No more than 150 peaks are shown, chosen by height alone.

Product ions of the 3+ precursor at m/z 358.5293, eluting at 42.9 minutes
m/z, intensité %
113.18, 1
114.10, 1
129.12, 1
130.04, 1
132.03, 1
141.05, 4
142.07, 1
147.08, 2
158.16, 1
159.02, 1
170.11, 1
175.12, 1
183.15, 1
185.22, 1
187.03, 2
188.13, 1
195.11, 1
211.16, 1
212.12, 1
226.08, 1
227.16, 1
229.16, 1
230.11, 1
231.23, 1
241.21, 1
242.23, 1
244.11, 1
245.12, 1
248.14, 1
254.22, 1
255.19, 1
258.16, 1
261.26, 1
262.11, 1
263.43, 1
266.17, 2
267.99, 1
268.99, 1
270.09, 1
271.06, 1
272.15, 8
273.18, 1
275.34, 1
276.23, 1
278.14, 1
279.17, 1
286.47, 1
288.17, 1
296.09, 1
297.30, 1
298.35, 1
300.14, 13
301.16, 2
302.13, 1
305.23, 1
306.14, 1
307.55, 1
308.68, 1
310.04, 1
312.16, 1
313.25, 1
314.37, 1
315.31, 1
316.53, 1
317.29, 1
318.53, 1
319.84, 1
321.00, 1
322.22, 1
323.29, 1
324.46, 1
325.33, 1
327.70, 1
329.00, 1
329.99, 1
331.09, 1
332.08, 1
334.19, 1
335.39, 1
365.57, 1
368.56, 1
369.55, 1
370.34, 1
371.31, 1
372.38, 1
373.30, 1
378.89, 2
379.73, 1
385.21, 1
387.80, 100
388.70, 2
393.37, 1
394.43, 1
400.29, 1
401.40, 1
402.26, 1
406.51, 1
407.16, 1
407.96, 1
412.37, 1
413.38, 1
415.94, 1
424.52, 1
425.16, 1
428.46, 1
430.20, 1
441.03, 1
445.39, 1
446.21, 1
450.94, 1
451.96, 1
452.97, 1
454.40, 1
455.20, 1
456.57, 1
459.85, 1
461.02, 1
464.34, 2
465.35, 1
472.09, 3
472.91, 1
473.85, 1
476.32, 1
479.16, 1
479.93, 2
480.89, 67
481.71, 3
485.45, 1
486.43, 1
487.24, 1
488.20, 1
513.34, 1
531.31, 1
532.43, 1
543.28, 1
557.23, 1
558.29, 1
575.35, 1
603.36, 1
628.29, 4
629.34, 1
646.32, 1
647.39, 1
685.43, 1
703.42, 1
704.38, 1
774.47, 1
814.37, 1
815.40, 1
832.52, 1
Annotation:
b5^2 or a2: 272.15
b2: 300.14
y7-H2O^2: 378.89
y7^2: 387.80
y8^2: 480.89
y5-H2O: 628.29
y5-H2O+i: 629.34
Shortlist: {"IWAGDRLDK": "99%"}
Chemical formula: C48H76N14O14 | Calculated monoisotopic mass: 1072.5665 Da | Bonds covered: 2 of 8 | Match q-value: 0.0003 | Order taken from the database: A3-K9

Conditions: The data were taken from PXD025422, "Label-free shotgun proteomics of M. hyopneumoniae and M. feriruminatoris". The study's record names Mesomycoplasma hyopneumoniae 232 and Mycoplasma feriruminatoris. Washed cell pellets lysed in urea or SDS (FASP) buffer, reduced, alkylated, digested with Lys-C then trypsin, C18 desalted; nanoLC C18 120 min gradient on LTQ-Orbitrap Velos Pro, positive DDA top-20 CID. Conditions of this sample: strain: 232; material: cells; medium: Hayflick medium without glucose with 0.5% sodium pyruvate; time: 48 h growth. For digestion, trypsin was used. Recorded with CID fragmentation (instrument: LTQ Orbitrap Velos). Fragment masses are of low resolution, good to about 0.5 m/z.